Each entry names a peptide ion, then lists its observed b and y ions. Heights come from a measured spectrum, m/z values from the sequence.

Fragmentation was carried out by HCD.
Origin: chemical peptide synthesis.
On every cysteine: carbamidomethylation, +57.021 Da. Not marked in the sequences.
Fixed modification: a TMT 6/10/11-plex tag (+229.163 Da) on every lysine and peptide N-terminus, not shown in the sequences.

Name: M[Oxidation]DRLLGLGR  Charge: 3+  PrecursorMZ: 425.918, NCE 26
175.119 [37.0] "y1"; 232.140 [7.4] "y2"; 258.169 [7.4] "y5 2+"; 324.670 [27.8] "b3 2+"; 345.224 [7.4] "y3"; 377.206 [3.7] "b1"; 392.761 [100.0] "y7 2+"; 402.246 [87.1] "y4"
437.755 [1.9] "b5 2+"; 450.275 [27.8] "y8 2+"; 492.233 [16.7] "b2"; 515.330 [44.4] "y5"; 522.807 [18.5] "b7 2+"; 551.318 [29.6] "b8 2+"; 628.414 [31.5] "y6"

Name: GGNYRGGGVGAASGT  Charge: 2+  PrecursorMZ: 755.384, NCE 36
120.066 [11.0] "y1"; 177.087 [24.0] "y2"; 264.119 [10.0] "y3"; 287.192 [14.0] "b1"; 335.156 [11.0] "y4"; 344.213 [10.0] "b2"; 458.256 [13.0] "b3"; 463.215 [6.0] "y6"
474.746 [11.0] "b8 2+"; 524.280 [9.0] "b9 2+"; 552.791 [32.0] "b10 2+"; 588.310 [82.0] "b11 2+"; 619.305 [6.0] "y8"; 621.319 [12.0] "b4"; 623.828 [100.0] "b12 2+"; 667.344 [83.0] "b13 2+"
695.855 [67.0] "b14 2+"; 1047.553 [8.0] "b9"; 1104.575 [7.0] "b10"; 1175.612 [13.0] "b11"; 1246.649 [11.0] "b12"

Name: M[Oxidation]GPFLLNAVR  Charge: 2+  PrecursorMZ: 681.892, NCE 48
175.119 [100.0] "y1"; 274.187 [11.0] "y2"; 345.224 [13.0] "y3"; 377.206 [5.0] "b1"; 434.227 [9.0] "b2"; 459.267 [12.0] "y4"; 572.352 [11.0] "y5"; 678.348 [19.0] "b4"
685.436 [9.0] "y6"; 791.432 [13.0] "b5"; 832.504 [5.0] "y7"; 904.516 [2.0] "b6"; 929.557 [13.0] "y8"; 986.578 [38.0] "y9"